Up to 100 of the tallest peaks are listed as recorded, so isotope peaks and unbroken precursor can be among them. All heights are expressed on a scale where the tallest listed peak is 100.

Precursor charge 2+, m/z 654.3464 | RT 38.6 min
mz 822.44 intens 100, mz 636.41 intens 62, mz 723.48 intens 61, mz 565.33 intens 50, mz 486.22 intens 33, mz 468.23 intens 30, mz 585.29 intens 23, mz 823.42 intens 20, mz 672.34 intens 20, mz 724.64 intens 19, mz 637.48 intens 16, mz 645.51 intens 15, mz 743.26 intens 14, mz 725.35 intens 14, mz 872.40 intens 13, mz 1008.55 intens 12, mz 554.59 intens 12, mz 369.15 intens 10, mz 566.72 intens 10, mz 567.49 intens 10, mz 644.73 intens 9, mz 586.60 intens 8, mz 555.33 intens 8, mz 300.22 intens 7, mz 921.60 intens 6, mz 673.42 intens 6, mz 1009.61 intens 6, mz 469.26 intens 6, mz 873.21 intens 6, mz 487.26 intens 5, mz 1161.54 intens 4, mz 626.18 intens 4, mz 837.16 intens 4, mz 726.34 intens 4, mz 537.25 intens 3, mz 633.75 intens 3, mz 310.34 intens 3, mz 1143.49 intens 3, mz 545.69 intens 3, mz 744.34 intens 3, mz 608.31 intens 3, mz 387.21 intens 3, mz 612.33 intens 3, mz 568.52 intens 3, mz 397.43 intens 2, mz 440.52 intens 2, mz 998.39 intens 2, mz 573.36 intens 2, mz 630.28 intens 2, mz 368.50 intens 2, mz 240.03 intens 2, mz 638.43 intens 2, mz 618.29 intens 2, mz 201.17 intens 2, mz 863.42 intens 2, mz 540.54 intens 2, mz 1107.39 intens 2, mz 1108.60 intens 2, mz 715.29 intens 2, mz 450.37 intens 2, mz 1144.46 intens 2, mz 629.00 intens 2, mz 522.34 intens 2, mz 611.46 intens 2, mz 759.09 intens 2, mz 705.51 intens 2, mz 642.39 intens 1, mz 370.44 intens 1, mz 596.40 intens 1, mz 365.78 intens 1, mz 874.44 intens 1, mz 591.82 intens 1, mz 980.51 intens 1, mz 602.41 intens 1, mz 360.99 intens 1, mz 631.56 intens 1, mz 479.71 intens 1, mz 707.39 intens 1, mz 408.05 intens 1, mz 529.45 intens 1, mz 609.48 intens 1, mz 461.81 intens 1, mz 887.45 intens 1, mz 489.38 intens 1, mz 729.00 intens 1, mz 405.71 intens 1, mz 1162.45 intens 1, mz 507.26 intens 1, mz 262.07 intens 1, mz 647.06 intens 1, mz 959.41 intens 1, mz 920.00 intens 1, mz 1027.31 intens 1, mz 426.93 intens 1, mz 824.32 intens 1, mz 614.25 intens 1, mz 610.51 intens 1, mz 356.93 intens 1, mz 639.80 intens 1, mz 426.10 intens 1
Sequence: AEVSVVSAPASYK (0.99)
Modified residues: none; Chemical formula: C58H94N14O20; Monoisotopic mass: 1306.6769 Da; Precursor error: +1.0 ppm; Intensity explained: 77%; Bonds covered: 9 of 12; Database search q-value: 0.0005; Taxon: Butyrivibrio fibrisolvens
Peak identities:
- 565.33: y5
- 636.41: y6 +A
- 723.48: y7 +S
- 822.44: y8 +V
- 921.60: y9 +V
- 1008.55: y10 +S
- 554.59: y11^2 +V
- 201.17: b2 +AE
- 300.22: b3 +V
- 387.21: b4 +S
- 486.22: b5 +V
- 585.29: b6 +V
- 672.34: b7 +S
- 743.26: b8 +A
- 998.39: b11 +PAS
- 1161.54: b12 +Y
- 618.29: y6-H2O
- 369.15: b4-H2O
- 725.35: b8-H2O
- 1143.49: b12-H2O
- 468.23: y4 or b5-H2O
- 645.51: precursor-H2O^2
- 487.26: b5 isotope
- 637.48: y6 isotope
- 673.42: b7 isotope
- 724.64: y7 isotope
- 726.34: b8-H2O isotope
- 744.34: b8 isotope
- 823.42: y8 isotope
- 1009.61: y10 isotope
- 1144.46: b12-H2O isotope
- 1162.45: b12 isotope

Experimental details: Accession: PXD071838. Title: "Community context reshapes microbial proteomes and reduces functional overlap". Digest: trypsin. Fragmentation | CID. Fragment m/z values are accurate only to about 0.5.